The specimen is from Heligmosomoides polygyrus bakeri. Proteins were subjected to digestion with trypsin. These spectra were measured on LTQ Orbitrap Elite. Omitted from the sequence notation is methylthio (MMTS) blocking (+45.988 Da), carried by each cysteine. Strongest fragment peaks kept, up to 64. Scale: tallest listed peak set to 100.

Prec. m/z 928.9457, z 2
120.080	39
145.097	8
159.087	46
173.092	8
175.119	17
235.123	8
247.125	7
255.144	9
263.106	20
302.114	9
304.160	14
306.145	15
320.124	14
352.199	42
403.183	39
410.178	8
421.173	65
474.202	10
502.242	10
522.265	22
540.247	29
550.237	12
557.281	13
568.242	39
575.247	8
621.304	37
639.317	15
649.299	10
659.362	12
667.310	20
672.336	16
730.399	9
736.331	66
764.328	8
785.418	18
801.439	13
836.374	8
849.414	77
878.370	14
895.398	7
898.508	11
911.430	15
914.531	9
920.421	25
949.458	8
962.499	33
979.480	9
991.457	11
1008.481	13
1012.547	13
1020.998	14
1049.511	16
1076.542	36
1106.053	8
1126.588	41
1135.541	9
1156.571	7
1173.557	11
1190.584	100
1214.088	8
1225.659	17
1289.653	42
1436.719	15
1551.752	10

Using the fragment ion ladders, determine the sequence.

The precursor ion at m/z 928.9457 carries charge 2+, so its neutral mass is 1855.877 Da.

In the y series, reading runs from the C-terminus and begins at water plus a proton (19.018):
y1 175.119: +156.101 = R
y2 304.160: +129.041 = E
y 621.304: +317.144 = a stretch that the mass alone does not identify
y 736.331: +115.027 = D
y 849.414: +113.083 = L/I
y 962.499: +113.085 = L/I
y 1076.542: +114.043 = N
y 1190.584: +114.042 = N
y 1289.653: +99.069 = V
y 1436.719: +147.066 = F
y 1551.752: +115.033 = D
Gap between the last y ion and the whole peptide (MH+): 305.13 = a stretch that the mass alone does not identify

b ions in order from the N-terminus, measured from a proton (1.007):
b 306.145: +305.138 = a stretch that the mass alone does not identify
b 421.173: +115.028 = D
b 568.242: +147.069 = F
b 667.310: +99.068 = V
b 895.398: +228.088 = possibly M + P, or N + N
b 1008.481: +113.083 = L/I

Reading, N- to C-terminus: [305.138]DFVNNLLD[317.144]ER (unresolved stretches are given as masses). I and L are not distinguished.

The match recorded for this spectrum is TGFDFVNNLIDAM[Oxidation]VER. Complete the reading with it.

305.138: TGF, 305.138 by calculation
317.144: AM[Oxidation]V, 317.141 by calculation
The whole peptide comes to 1855.877 Da, against 1855.877 measured.

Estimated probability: 0.99
Peak annotations: {"immonium F": 120.080, "y1": 175.119, "y2": 304.160, "b3": 306.145, "int(GFD)": 320.124, "b4": 421.173, "a5": 540.247, "b5": 568.242, "y5": 621.304, "a6": 639.317, "b6-H2O": 649.299, "b6": 667.310, "y6-CH4SO": 672.336, "y6": 736.331, "b7-NH3": 764.328, "y7-CH4SO": 785.418, "y7": 849.414, "b8-NH3": 878.370, "b8": 895.398, "y8": 962.499, "b9-NH3": 991.457, "b9": 1008.481, "y9-CH4SO": 1012.547, "y9": 1076.542, "y10-CH4SO": 1126.588, "y10-NH3": 1173.557, "y10": 1190.584, "y11-CH4SO": 1225.659, "y11": 1289.653, "y12": 1436.719, "y13": 1551.752}